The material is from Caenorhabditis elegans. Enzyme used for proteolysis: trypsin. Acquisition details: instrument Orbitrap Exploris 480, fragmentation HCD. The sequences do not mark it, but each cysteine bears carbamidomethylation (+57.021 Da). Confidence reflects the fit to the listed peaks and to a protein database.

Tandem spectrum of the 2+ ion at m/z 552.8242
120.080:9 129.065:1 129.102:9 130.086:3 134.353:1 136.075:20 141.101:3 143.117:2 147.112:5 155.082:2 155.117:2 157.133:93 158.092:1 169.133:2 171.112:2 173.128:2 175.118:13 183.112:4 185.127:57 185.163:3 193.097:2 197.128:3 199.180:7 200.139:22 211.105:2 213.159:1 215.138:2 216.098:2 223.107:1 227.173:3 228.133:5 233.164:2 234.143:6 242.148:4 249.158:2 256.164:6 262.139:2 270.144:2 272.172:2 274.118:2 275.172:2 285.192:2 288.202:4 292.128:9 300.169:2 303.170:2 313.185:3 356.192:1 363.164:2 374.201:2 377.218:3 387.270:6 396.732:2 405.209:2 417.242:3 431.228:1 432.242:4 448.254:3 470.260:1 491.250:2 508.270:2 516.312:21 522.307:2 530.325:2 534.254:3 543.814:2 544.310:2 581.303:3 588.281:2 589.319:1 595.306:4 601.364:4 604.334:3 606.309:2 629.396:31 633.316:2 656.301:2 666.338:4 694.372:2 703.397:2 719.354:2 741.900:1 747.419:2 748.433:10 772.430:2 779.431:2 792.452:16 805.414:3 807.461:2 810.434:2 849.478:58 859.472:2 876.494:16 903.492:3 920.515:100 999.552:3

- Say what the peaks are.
  175.12 -> y(1)+ +R, 288.20 -> y(2)+ +I, 387.27 -> y(3)+ +V, 516.31 -> y(4)+ +E, 629.40 -> y(5)+ +L, 792.45 -> y(6)+ +Y, 396.73 -> y(6)++, 849.48 -> y(7)+ +G, 920.52 -> y(8)+ +A, 185.13 -> b(2)+ +AL, 256.16 -> b(3)+ +A, 313.19 -> b(4)+ +G, 158.09 -> y(1)-NH3+, 903.49 -> y(8)-NH3+, 157.13 -> a(2)+, 285.19 -> a(4)+, 543.81 -> p-H2O++, 544.31 -> p-NH3++, 129.07 -> AG internal, 185.16 -> VI-CO internal, 213.16 -> VI internal, 242.15 -> LAG internal, 292.13 -> AGY internal, 405.21 -> LAGY internal, 136.08 -> imm. Y

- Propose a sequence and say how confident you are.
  {"ALAGYLEVIR": "high, 99%"}

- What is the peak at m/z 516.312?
  m/z 516.312 is y(4)+: the last 4 residues (EVIR), charge 1+.

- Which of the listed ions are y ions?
  y1, y2, y3, y4, y5, y6, y7 and y8.

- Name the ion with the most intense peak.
  The peak at m/z 920.515 comes from y(8)+, that is, the last 8 residues (AGYLEVIR), charge 1+.

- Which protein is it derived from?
  Condensin-2 complex subunit kle-2 (kle-2, P34341), residues 35 to 44.